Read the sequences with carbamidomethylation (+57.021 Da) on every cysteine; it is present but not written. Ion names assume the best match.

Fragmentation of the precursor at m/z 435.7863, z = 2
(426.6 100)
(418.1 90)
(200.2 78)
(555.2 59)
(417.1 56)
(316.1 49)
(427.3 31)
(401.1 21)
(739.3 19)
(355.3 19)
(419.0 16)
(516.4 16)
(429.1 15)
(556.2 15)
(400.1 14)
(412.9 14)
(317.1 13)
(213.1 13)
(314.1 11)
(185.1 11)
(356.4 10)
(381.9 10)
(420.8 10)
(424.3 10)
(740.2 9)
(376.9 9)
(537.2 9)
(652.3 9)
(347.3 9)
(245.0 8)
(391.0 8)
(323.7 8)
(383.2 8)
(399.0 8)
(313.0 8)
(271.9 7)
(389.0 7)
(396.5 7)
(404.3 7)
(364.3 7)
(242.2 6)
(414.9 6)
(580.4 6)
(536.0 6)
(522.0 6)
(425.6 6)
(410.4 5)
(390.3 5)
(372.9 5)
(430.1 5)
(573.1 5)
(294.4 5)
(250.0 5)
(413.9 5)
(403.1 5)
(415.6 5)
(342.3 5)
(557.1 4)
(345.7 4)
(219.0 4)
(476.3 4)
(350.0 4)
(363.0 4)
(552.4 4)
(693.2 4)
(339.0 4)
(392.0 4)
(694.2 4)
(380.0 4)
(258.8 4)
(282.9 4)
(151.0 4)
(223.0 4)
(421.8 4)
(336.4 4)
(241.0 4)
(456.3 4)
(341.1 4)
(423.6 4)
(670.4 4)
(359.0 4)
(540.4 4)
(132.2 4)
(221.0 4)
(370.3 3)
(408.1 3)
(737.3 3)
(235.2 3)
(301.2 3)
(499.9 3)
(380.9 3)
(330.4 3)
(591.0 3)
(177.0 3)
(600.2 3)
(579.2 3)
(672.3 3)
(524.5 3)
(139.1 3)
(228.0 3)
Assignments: 219.0 y2, 316.1 y3, 355.3 b3, 424.3 b4-18, 426.6 parent-18^2, 429.1 y4, 430.1 y4 M+1, 516.4 y5, 537.2 b5-18, 555.2 b5, 556.2 b5 M+1, 652.3 b6, 739.3 b7, 740.2 b7 M+1
Top candidate: KLLSLPSL [near certain]
PTMs: none
Elemental formula: C41H75N9O11
Error: -0.6 ppm
Share of listed intensity explained: 31%
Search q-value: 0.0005
Source protein: Dual specificity protein phosphatase 4 (KP509_28G036700, A0A8T2RDT7)
Protein positions: 399-406
Protein's organism: Ceratopteris richardii
Residues whose order the peaks leave open: K1-L3

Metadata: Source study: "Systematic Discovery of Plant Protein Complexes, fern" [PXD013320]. Sample from Ceratopteris richardii. Recorded for this sample: run type: fraction series; material: frond extract; extract: native extract, size exclusion chromatography. Proteolysis: trypsin. Which instrument? Orbitrap Fusion. Expect fragment mass errors of up to 0.5 m/z.